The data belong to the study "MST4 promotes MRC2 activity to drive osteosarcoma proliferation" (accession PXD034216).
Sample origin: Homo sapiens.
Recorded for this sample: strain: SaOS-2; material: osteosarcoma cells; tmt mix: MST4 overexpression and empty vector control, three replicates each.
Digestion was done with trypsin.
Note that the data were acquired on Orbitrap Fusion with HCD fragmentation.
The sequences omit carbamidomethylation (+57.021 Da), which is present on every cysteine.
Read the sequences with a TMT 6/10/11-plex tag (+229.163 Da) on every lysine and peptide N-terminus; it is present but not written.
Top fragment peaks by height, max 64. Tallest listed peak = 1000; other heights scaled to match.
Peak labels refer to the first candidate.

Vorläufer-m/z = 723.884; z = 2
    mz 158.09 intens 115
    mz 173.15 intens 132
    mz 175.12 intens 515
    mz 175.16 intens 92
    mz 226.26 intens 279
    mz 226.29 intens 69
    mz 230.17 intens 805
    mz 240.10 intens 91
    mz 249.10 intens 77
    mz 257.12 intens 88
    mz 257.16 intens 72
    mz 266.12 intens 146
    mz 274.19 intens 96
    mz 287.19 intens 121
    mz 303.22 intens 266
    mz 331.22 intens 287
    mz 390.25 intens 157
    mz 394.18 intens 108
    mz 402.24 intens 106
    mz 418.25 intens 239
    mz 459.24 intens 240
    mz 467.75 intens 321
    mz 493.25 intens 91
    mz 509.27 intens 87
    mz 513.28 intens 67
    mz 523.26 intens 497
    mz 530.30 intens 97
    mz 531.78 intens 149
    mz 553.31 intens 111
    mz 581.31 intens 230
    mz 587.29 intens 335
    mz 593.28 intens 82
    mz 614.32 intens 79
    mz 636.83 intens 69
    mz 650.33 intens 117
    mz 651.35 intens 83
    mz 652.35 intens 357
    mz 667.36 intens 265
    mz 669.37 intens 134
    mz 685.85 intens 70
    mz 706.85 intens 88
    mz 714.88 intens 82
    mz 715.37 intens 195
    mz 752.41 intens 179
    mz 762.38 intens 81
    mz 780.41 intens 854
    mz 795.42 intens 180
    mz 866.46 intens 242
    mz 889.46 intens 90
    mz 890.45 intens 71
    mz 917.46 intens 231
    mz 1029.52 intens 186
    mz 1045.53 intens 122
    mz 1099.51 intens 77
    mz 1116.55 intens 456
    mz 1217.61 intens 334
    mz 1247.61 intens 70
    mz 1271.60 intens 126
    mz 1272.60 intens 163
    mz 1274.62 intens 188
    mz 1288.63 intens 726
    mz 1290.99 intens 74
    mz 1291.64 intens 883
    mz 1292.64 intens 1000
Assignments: 175.12 = y1 +R, 274.19 = y2 +V, 402.24 = y3 +Q, 530.30 = y4 +Q, 667.36 = y5 +H, 795.42 = y6 +Q, 866.46 = y7 +A, 1029.52 = y8 +Y, 1116.55 = y9 +S, 331.22 = b1 +T, 418.25 = b2 +S, 581.31 = b3 +Y, 652.35 = b4 +A, 780.41 = b5 +Q, 917.46 = b6 +H, 459.24 = b6^2, 1045.53 = b7 +Q, 523.26 = b7^2, 587.29 = b8^2 +Q, 636.83 = b9^2 +V, 158.09 = y1-NH3, 257.16 = y2-NH3, 513.28 = y4-NH3, 650.33 = y5-NH3, 1099.51 = y9-NH3, 303.22 = a1, 390.25 = a2, 553.31 = a3, 752.41 = a5, 714.88 = precursor-H2O^2, 715.37 = precursor-NH3^2, 257.12 = int. QQ, 266.12 = int. QH, 394.18 = int. QHQ, 493.25 = int. HQQV, 230.17 = cleaved tag
Call: TSYAQHQQVR
Confidence: high
PTMs: only the fixed ones | Formula: C59[13C]4H100N19[15N]O19 | Explained intensity: 59% | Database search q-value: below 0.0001 | From protein: Small ribosomal subunit protein eS1 (RPS3A, P61247) | Protein's organism: Homo sapiens | Order taken from the database: none